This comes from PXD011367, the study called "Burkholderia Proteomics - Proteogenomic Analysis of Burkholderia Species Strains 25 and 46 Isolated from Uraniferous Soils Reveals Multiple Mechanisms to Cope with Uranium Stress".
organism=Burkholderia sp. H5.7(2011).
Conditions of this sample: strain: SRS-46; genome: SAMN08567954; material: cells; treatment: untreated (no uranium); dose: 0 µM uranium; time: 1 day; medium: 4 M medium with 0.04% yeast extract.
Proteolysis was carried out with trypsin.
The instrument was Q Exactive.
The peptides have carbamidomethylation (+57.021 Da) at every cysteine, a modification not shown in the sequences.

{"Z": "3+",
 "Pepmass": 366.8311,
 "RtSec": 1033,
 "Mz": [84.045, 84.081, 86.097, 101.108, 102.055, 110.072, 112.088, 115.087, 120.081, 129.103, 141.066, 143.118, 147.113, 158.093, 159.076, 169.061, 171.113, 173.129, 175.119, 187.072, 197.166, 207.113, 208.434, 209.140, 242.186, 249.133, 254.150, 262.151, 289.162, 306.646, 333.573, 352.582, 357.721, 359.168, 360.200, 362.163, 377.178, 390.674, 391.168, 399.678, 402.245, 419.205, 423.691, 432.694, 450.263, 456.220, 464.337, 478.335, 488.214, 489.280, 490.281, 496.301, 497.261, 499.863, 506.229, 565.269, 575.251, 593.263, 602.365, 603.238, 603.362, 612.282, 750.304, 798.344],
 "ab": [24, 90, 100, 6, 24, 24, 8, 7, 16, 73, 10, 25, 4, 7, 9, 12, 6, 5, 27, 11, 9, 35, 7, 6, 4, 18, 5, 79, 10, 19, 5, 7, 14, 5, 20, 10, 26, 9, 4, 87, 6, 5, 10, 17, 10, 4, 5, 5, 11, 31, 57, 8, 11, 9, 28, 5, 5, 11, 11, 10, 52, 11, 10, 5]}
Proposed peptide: SFRDSEDSR
Reliability: high
Formula: C43H67N15O19; Theoretical neutral mass: 1097.4738 Da; Error: -2.1 ppm; Share of listed intensity explained: 26%; Bonds covered: 5 of 8; Precursor neutral mass: 1097.471 Da; Residues whose order the peaks leave open: S1-F2, R3-S5
Assignments: y1 175.119, y2 262.151, y3 377.178, y7++ 432.694, b5 593.263, y1-NH3 158.093, y3-H2O 359.168, y4-H2O 488.214, y7-H2O++ 423.691, b5-H2O 575.251, a2 207.113, a5 565.269, internal-FRD 419.205, Imm-E-H2O 84.045, Imm-E 102.055, Imm-R-NH3 112.088, Imm-F 120.081
Likely also present: EGLGEDHANR, 3+, precursor 366.50. Ions: b2 187.072, y2 289.162, y3 360.200, y4 497.261, y5 612.282, y7 798.344